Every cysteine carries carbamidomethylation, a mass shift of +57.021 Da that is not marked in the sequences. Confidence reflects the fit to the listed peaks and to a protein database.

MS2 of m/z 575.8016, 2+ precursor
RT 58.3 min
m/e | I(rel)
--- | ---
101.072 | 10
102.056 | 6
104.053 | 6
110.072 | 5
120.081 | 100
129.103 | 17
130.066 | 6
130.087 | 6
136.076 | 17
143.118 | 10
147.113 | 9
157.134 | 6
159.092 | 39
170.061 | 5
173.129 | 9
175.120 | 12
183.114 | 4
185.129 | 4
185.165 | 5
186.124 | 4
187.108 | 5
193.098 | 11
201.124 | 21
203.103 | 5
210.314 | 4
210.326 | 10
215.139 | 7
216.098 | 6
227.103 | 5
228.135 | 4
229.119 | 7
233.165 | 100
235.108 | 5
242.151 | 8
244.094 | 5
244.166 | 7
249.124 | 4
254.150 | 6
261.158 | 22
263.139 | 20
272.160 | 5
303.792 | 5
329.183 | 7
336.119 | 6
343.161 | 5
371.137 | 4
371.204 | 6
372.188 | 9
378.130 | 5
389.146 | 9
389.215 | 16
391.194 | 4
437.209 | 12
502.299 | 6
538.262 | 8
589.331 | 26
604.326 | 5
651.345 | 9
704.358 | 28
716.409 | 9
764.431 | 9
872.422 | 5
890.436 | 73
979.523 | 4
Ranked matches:
#1 FIWDSLQGGK [0.99]
Modified residues: none
Molecular formula: C54H79N13O15
Theoretical neutral mass: 1149.5819 Da
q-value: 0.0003
Precursor neutral mass: 1149.589 Da
Peptide ends: one end was not made by the enzyme
Matched peaks: {"Q immonium": 101.07, "F immonium": 120.08, "y1-H2O": 129.10, "y1-NH3": 130.09, "y1": 147.11, "W immonium": 159.09, "SL-CO internal": 173.13, "SL-H2O internal": 183.11, "y2-H2O": 186.12, "y2-NH3": 187.11, "SL internal": 201.12, "a2": 233.17, "LQ internal": 242.15, "b2": 261.16, "SLQ internal": 329.18, "WDS-H2O internal": 371.14, "y4-H2O": 371.20, "y4-NH3": 372.19, "WDS internal": 389.15, "y4": 389.22, "y8-NH3++": 437.21, "y5": 502.30, "y6": 589.33, "y7": 704.36, "b7": 890.44}

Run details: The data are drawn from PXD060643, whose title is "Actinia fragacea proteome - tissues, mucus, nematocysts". In terms of species, the sample is from Actinia fragacea. The proteins had been digested by trypsin. Instrument used: Q Exactive HF. Fragmentation used: HCD.